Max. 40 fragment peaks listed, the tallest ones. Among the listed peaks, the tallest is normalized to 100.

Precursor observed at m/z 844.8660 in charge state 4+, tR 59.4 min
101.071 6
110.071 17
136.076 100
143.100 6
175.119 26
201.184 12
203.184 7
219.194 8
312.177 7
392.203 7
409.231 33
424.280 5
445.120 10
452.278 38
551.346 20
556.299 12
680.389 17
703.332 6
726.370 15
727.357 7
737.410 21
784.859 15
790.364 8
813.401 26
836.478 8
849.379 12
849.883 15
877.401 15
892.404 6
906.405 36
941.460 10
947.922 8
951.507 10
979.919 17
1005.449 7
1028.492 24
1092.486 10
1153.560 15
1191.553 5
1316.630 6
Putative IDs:
1) (itraq8)-FVEGVDSDYHDENM(ox)YYSQSSM(ox)FPHR, firm, 99%
Chemical formula: C140[13C]7H206N37[15N]O50S2 | Precursor mass error: -1.3 ppm | Bonds covered: 22 of 24 | Order not fixed by the main ion series: S7-D8
Peak annotations:
101.071 6 imm(Q)
110.071 17 imm(H)
136.076 100 imm(Y)
143.100 6 unknown
175.119 26 y1
201.184 12 unknown
203.184 7 unknown
219.194 8 unknown
312.177 7 y2
392.203 7 y3-NH3
409.231 33 y3
424.280 5 a1
445.120 10 unknown
452.278 38 b1
551.346 20 b2
556.299 12 y4
680.389 17 b3
703.332 6 y5
726.370 15 y6-CH4SO
727.357 7 b10^2+
737.410 21 b4
784.859 15 b11^2+
790.364 8 y6
813.401 26 y7-CH4SO
836.478 8 b5
849.379 12 b12^2+
849.883 15 b12^2+ isotope
877.401 15 y7
892.404 6 unknown
906.405 36 b13^2+
941.460 10 y8-CH4SO
947.922 8 unknown
951.507 10 b6
979.919 17 b14^2+
1005.449 7 y8
1028.492 24 y9-CH4SO
1092.486 10 y9
1153.560 15 b8
1191.553 5 y10-CH4SO
1316.630 6 b9

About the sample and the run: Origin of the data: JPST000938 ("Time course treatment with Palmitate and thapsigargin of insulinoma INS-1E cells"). Sample species: Rattus rattus. Sample details: material: INS-1E insulinoma cells; strain: INS-1E. enzyme=trypsin. The fragmentation method was HCD, and the measurements were made on LTQ Orbitrap Velos.